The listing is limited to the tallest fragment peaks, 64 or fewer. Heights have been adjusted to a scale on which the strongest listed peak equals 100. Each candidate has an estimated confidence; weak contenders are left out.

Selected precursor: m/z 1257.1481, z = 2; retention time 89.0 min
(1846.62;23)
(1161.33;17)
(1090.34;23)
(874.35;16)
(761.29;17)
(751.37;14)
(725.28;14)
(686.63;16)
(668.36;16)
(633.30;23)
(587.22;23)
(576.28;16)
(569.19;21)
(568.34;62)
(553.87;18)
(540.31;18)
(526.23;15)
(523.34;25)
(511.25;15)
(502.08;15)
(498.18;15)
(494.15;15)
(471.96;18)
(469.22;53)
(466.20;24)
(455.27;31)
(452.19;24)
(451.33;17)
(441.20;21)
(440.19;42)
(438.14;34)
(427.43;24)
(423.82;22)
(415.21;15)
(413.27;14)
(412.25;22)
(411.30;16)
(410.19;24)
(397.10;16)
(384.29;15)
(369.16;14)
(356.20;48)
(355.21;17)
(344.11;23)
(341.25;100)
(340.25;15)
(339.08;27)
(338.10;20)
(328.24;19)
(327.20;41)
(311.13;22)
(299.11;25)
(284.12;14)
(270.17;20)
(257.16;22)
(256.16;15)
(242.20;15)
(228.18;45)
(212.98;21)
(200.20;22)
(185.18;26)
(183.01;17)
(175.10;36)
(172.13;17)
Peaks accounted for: 175.10 = y1 +R; 576.28 = y4 +TWN; 633.30 = y5 +G; 761.29 = y6 +Q; 874.35 = y7 +L; 341.25 = b3 +IVQ; 412.25 = b4 +A; 469.22 = b5 +G; 568.34 = b6 +V; 451.33 = b5-H2O; 452.19 = b5-NH3; 185.18 = a2; 384.29 = a4; 540.31 = a6; 569.19 = b6 isotope
Proposed peptide: IVQAGVVPMDTAAVASELQGTWNR - 0.99
Monoisotopic mass: 2512.2744 Da | Mass error: +2.9 ppm | Share of listed intensity explained: 31% | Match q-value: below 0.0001 | Precursor neutral mass: 2512.282 Da | Residues whose order the peaks leave open: I1-Q3, V7-E17, T21-N23

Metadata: Derived from Salmonella phage SPN3US. Sample details: material: cells; medium: M9CA medium with glucose. Protease used: trypsin. The instrument in this experiment was Orbitrap Fusion Lumos. Low-resolution MS/MS; allow 0.5 m/z on fragment masses.